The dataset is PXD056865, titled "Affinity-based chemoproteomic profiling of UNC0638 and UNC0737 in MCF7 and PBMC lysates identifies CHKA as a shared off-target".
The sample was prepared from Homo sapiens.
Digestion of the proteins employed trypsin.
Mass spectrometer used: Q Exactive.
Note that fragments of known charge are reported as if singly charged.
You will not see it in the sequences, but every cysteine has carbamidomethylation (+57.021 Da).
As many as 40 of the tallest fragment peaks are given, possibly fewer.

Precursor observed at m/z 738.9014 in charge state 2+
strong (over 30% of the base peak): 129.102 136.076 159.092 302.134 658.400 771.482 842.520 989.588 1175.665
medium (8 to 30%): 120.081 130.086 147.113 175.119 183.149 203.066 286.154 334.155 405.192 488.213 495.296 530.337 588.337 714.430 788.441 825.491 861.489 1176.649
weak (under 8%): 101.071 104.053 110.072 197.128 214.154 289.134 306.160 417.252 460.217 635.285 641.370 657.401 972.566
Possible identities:
#1 SDVWFALQLNRK 99%
PTMs: none
Elemental formula: C68H105N19O18
Theoretical neutral mass: 1475.7885 Da
Matched intensity: 79%
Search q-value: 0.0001
Source protein: Histone-lysine N-methyltransferase EHMT2 (EHMT2, Q96KQ7)
Protein positions: 895-906
Precursor neutral mass: 1475.788 Da
Labelled peaks: 147.113 y(1), 417.252 y(3), 530.337 y(4), 658.400 y(5), 771.482 y(6), 842.520 y(7), 989.588 y(8), 495.296 y(8)²⁺, 1175.665 y(9), 588.337 y(9)²⁺, 203.066 b(2), 302.134 b(3), 488.213 b(4), 635.285 b(5), 129.102 y(1)-H2O, 130.086 y(1)-NH3, 641.370 y(5)-NH3, 825.491 y(7)-NH3, 972.566 y(8)-NH3, 460.217 a(4), 286.154 internal VW, 306.160 internal WF-CO, 334.155 internal WF, 405.192 internal WFA, 101.071 immonium Q, 120.081 immonium F, 159.092 immonium W